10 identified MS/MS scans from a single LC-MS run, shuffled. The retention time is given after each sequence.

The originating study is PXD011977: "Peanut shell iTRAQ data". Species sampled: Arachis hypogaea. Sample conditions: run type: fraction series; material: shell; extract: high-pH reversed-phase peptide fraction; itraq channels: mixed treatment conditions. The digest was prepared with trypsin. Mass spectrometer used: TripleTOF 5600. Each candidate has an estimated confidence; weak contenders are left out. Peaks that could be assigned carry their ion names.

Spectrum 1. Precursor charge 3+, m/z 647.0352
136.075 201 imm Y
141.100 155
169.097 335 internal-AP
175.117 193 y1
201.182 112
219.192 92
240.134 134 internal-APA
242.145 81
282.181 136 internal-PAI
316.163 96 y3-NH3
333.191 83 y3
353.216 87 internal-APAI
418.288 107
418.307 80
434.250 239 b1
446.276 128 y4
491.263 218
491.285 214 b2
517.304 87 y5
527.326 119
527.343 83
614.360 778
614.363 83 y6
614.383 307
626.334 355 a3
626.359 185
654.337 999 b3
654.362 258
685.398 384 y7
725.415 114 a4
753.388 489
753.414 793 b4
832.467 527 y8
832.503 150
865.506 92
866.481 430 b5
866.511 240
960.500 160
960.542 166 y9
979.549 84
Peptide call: [iTRAQ8plex]-EGYVLLQFAPAIASR [0.99]
Eluted at 48.4 min

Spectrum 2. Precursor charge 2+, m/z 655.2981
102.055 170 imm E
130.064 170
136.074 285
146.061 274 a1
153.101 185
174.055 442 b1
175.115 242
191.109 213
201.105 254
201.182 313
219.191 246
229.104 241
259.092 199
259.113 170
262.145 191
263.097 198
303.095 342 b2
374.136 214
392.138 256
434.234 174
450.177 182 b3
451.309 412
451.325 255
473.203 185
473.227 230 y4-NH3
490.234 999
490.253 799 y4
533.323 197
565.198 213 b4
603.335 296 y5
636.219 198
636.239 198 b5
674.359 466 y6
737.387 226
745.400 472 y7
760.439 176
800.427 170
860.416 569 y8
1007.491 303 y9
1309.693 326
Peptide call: [Acetyl]-MEFDAAIPMSR [0.99]
Eluted at 39.9 min

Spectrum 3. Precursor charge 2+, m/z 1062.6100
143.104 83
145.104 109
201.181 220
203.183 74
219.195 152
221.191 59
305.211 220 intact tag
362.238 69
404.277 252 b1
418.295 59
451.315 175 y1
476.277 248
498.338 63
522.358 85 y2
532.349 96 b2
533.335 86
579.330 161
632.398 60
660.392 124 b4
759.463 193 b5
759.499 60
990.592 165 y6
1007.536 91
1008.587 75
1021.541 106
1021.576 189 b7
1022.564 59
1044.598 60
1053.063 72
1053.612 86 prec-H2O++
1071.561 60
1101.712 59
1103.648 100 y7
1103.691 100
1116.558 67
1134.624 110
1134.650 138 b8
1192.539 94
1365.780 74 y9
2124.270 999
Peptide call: [iTRAQ8plex]-VQGAVFDLPEEIAK[iTRAQ8plex] [0.99]
Eluted at 36.5 min

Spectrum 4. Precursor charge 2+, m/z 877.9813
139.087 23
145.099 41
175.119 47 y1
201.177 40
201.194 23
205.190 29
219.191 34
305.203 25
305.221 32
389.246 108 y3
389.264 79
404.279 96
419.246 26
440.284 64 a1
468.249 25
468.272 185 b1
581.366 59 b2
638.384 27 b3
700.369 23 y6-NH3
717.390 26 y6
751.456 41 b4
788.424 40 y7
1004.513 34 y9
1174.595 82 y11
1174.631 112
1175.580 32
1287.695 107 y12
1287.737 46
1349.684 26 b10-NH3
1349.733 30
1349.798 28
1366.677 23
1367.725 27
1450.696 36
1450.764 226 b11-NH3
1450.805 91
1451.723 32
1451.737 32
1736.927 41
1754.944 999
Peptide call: [iTRAQ8plex]-YIGLSEANVDTIR [0.99]
Eluted at 26.6 min

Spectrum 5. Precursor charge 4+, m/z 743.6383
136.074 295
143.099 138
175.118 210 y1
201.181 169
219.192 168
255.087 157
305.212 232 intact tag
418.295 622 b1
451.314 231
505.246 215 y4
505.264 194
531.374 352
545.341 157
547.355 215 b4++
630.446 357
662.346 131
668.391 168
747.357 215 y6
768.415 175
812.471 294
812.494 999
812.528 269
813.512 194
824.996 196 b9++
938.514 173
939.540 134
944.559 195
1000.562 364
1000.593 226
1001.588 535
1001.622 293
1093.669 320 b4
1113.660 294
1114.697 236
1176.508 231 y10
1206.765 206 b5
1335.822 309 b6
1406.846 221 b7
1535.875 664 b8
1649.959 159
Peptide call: [iTRAQ8plex]-IK[iTRAQ8plex]QDIEAELFGEDQNQSWGR [0.99]
Eluted at 46.1 min

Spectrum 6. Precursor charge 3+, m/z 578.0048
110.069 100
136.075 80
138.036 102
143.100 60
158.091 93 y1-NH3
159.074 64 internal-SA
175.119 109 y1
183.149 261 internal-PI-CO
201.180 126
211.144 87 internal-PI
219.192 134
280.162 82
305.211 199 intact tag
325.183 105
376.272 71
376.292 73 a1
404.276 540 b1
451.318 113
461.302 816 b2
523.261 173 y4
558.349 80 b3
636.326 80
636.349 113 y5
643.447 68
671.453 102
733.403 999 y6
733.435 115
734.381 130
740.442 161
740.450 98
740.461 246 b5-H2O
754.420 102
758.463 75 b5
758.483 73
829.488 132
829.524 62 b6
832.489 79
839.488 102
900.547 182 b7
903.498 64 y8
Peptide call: [iTRAQ8plex]-VGPISAAVPINSFR [0.99]
Eluted at 31.8 min

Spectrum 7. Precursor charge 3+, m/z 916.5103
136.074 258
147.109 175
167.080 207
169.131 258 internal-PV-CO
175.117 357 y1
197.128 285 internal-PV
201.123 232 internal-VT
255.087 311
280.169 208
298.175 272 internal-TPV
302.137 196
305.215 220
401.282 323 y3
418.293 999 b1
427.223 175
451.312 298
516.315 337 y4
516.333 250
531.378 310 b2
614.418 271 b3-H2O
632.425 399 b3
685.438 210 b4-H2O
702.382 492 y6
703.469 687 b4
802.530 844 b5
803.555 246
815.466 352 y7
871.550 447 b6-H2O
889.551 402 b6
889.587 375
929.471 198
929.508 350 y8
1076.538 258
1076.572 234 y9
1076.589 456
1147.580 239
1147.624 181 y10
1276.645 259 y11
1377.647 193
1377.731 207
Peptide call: [iTRAQ8plex]-LLTAVSPSTPVTEAFNLADDILR [0.99]
Eluted at 62.5 min

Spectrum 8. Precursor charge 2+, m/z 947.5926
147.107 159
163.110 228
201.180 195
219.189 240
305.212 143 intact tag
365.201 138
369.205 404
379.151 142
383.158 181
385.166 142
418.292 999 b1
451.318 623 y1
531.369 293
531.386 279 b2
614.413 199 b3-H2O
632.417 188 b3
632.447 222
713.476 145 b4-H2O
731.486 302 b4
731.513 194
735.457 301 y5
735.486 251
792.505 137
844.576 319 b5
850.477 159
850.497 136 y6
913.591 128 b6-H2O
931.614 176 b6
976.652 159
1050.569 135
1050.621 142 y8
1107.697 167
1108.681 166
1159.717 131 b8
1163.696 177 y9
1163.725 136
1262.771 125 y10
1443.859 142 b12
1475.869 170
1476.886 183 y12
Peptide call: [iTRAQ8plex]-LLTVLSIDGGGIK[iTRAQ8plex] [0.99]
Eluted at 50.4 min

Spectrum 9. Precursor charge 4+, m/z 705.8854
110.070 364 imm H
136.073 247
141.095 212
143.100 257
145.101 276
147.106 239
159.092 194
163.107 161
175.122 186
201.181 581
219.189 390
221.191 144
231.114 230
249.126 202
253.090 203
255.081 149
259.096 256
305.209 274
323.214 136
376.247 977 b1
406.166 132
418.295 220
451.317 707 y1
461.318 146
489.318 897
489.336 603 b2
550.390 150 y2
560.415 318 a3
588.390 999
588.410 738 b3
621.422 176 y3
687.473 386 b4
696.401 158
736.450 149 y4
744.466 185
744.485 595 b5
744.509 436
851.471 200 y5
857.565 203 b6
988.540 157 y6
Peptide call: [iTRAQ8plex]-ALVVGIQFEEVDLDHDDAVK[iTRAQ8plex] [0.99]
Eluted at 41.3 min

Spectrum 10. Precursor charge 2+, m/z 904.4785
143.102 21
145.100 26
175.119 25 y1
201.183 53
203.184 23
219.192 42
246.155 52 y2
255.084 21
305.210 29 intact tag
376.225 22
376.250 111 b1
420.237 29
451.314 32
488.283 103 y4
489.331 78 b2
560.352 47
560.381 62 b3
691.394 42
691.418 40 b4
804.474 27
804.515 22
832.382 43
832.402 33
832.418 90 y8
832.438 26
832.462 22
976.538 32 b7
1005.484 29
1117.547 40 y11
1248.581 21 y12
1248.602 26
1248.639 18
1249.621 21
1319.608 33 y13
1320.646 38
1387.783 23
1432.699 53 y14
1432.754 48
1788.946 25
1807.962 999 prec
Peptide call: [iTRAQ8plex]-ALAMIGDGATDLEAR [0.99]
Eluted at 35.4 min